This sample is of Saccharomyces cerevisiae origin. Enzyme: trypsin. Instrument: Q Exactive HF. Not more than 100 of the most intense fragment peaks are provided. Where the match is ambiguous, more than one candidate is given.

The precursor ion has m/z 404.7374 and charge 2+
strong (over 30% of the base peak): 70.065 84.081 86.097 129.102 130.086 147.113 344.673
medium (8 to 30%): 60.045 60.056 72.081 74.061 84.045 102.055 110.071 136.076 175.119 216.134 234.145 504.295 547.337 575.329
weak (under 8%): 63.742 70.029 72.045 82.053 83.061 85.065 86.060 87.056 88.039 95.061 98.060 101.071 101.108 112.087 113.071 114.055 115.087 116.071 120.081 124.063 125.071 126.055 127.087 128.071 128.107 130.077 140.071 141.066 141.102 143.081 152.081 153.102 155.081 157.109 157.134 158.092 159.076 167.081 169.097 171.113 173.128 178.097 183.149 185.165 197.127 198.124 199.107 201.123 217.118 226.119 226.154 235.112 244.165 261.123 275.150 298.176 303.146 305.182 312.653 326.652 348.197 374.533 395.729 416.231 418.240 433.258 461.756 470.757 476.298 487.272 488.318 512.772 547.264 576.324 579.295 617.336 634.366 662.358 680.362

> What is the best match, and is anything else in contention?
RYIAASK
Probability correct: 90%

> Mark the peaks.
147.113 y1 | 234.145 y2 | 305.182 y3 | 433.258 b3 | 504.295 b4 | 575.329 b5 | 662.358 b6 | 129.102 y1-18 | 130.086 y1-17 | 216.134 y2-18 | 217.118 y2-17 | 303.146 b2-17 | 416.231 b3-17 | 476.298 a4 | 547.337 a5 | 634.366 a6 | 395.729 prec-18^2 | 60.045 imm. S | 84.081 imm. K-17 | 86.097 imm. L/I | 101.108 imm. K | 112.087 imm. R-17 | 136.076 imm. Y

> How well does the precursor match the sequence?
Calculated m/z: 404.7374; error: 0.0 ppm.

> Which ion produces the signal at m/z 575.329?
The peak at m/z 575.329 is b5: the first 5 residues (RYIAA), charge 1+.